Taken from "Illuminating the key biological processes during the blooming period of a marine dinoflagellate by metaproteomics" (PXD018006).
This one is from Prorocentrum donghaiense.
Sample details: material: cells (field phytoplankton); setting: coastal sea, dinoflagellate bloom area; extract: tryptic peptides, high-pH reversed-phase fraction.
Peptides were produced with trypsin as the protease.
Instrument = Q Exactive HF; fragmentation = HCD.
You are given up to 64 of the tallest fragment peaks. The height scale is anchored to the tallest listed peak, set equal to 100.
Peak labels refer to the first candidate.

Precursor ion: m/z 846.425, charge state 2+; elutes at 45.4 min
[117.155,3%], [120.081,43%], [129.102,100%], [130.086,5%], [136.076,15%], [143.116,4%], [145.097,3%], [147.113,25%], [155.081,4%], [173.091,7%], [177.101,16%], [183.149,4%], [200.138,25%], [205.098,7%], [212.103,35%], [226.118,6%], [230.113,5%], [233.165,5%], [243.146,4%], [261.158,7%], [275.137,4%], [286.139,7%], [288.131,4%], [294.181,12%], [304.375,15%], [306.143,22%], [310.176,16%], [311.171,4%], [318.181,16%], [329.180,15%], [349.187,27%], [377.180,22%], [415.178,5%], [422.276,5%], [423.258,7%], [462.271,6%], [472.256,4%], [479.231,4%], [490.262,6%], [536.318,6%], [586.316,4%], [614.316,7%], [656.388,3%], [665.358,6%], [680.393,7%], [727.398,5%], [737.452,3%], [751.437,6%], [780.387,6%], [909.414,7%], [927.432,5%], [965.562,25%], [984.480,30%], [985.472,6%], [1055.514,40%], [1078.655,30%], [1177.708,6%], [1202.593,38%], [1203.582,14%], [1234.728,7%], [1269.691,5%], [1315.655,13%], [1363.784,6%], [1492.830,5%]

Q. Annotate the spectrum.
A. y1-H2O = 129.102, imm. F = 120.081, y9 = 1055.514, y10 = 1202.593, b3-H2O = 212.103, y8 = 984.480, a4 = 349.187, y1 = 147.113, int(TGF) = 306.143, b4 = 377.180, int(GFL) = 318.181, y11 = 1315.655, y2 = 294.181, b2 = 173.091, y5 = 665.358, b5 = 490.262, a5 = 462.271, y6 = 780.387, y4 = 536.318, b3 = 230.113, y3 = 422.276, y1-NH3 = 130.086, int(TGF-H2O) = 288.131, b5-H2O = 472.256, b2-H2O = 155.081, a2 = 145.097

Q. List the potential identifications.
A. ATGFLFAGFDENKFK
ID confidence: almost certain

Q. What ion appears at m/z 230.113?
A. m/z 230.113 = b3; the first 3 residues (ATG), charge 1+.

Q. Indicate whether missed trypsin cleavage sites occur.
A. Yes; the enzyme missed 1, after K13.

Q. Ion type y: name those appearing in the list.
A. y1, y2, y3, y4, y5, y6, y8, y9, y10 and y11.

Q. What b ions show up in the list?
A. b2, b3, b4 and b5.